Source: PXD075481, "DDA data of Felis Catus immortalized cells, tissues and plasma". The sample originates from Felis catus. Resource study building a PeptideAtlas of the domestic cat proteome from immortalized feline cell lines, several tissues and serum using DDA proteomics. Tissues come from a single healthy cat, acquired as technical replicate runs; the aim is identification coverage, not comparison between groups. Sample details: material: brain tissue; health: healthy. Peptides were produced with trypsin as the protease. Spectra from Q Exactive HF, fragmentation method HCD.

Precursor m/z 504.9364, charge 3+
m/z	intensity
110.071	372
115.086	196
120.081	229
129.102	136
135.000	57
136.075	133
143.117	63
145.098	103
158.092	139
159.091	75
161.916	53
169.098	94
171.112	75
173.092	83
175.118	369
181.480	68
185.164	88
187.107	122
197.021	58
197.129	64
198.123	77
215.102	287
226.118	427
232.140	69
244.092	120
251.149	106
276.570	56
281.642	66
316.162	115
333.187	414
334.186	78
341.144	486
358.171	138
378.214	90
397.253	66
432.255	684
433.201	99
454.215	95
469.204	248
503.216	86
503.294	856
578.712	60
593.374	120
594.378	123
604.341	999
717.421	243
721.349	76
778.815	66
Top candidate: VDLPQDQLTAVTGR (very high, 99%)
PTMs: none
Intensity explained: 67%
Backbone bonds with an ion: 8 of 13
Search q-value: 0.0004
Source protein: Malate dehydrogenase, mitochondrial (MDH2, K0J107)
Position in protein: 216-229
Precursor neutral mass: 1511.787 Da
Order not shown by the fragments: V1-D2, L3-Q7
Assignments:
143.117	int. AV-CO
145.098	int. TA-CO
158.092	y1-NH3
171.112	int. AV
173.092	int. TA
175.118	y1
187.107	a2
198.123	int. PQ-CO
215.102	b2
226.118	int. PQ
232.140	y2
244.092	int. QD
316.162	y3-NH3
333.187	y3
341.144	int. PQD
432.255	y4
469.204	int. PQDQ
503.294	y5
604.341	y6
717.421	y7